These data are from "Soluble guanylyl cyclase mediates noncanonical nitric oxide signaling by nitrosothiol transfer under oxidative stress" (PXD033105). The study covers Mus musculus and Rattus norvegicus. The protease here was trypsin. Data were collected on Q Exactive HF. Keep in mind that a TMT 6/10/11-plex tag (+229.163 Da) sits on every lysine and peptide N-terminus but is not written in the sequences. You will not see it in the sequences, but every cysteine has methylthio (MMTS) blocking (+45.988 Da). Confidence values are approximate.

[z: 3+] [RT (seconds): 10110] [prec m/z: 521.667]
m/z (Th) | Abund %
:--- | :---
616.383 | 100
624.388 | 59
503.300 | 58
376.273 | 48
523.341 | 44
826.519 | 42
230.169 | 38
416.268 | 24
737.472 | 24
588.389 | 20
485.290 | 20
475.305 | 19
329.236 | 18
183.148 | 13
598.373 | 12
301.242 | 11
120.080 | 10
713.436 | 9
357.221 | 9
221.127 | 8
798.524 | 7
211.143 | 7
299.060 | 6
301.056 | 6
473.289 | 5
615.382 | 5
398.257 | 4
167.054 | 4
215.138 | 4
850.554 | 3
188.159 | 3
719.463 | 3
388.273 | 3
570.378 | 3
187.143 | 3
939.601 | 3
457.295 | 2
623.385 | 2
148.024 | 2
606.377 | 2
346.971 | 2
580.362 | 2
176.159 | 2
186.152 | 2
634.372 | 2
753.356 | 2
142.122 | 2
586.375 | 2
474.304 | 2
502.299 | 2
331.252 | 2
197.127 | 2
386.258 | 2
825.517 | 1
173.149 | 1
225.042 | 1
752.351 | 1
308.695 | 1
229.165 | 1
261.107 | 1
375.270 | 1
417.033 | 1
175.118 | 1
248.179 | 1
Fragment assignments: 376.273 = y1, 523.341 = y2, 624.388 = y3, 737.472 = y4, 850.554 = y5, 474.304 = y6++, 329.236 = b1, 416.268 = b2, 503.300 = b3, 616.383 = b4, 713.436 = b5, 826.519 = b6, 939.601 = b7, 606.377 = y3-H2O, 719.463 = y4-H2O, 398.257 = b2-H2O, 485.290 = b3-H2O, 598.373 = b4-H2O, 301.242 = a1, 388.273 = a2, 475.305 = a3, 588.389 = a4, 798.524 = a6, 183.148 = LP-CO internal, 187.143 = IT-CO internal, 197.127 = IT-H2O internal, 211.143 = LP internal, 215.138 = IT internal, 120.080 = F immonium, 230.169 = cleaved tag
Top hit: VSSLPIITFK (almost certain)
Molecular formula: C69[13C]8H129N13[15N]2O18
Cleavages seen: 9 of 9
Source protein: Cathepsin D (Ctsd, P24268)
Protein positions: 327-336
Organism: Rattus norvegicus
Measured neutral mass: 1561.979 Da
Order not shown by the fragments: none